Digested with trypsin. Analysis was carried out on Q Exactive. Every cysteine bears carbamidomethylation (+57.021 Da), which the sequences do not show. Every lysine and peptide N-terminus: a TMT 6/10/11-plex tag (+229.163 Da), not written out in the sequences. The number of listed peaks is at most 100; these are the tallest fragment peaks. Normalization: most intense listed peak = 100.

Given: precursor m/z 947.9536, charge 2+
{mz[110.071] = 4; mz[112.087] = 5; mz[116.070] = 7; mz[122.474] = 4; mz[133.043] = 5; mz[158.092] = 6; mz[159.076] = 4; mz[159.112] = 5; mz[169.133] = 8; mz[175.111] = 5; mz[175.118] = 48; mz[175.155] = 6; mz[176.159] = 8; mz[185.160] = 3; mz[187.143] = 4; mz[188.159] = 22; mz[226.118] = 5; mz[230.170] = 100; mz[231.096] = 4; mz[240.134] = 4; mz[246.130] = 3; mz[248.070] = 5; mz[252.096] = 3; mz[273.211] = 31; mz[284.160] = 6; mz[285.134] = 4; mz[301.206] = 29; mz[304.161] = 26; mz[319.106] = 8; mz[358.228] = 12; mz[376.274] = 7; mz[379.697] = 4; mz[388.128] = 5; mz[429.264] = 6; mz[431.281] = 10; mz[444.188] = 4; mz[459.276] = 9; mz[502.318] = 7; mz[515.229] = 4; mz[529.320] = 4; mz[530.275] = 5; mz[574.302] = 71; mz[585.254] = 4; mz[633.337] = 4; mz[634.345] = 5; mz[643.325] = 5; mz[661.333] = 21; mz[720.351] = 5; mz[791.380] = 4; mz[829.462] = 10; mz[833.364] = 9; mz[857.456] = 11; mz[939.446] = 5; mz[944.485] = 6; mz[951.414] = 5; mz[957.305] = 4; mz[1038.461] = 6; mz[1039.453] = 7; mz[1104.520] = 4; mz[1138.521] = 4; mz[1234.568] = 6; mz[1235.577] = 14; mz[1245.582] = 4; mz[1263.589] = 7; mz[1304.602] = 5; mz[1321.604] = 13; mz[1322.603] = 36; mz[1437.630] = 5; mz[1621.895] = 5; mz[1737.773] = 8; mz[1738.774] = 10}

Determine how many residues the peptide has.
Its length is 16 residues.

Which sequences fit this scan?
AGTDSPVSCASVTEER
Confidence: secure, 99%

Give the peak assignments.
| m/z | ion |
|---|---|
| 230.170 | cleaved tag |
| 574.302 | b4 |
| 175.118 | y1 |
| 273.211 | a1 |
| 301.206 | b1 |
| 304.161 | y2 |
| 661.333 | b5 |
| 1321.604 | y12 |
| 358.228 | b2 |
| 857.456 | b7 |
| 431.281 | a3 |
| 829.462 | a7 |
| 459.276 | b3 |
| 319.106 | int(SCA) |
| 284.160 | int(SPV) |
| 158.092 | y1-NH3 |
| 1234.568 | y11 |
| 944.485 | b8 |
| 720.351 | y6 |
| 643.325 | b5-H2O |
| 248.070 | int(SC) |
| 951.414 | y8 |
| 133.043 | imm. C(cam) |
| 939.446 | precursor-NH3++ |
| 112.087 | imm. R-NH3 |
| 791.380 | y7 |
| 515.229 | int(PVSCA) |
| 1104.520 | b9 |
| 444.188 | int(PVSC) |
| 231.096 | int(TE) |
| 159.076 | int(GT) |
| 633.337 | a5 |

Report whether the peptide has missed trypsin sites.
No missed sites.

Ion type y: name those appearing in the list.
y1, y2, y6, y7, y8, y11 and y12.

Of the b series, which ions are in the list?
b1, b2, b3, b4, b5, b7, b8 and b9.

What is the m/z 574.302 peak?
You are looking at b4 at m/z 574.302, which corresponds to the first 4 residues (AGTD), charge 1+.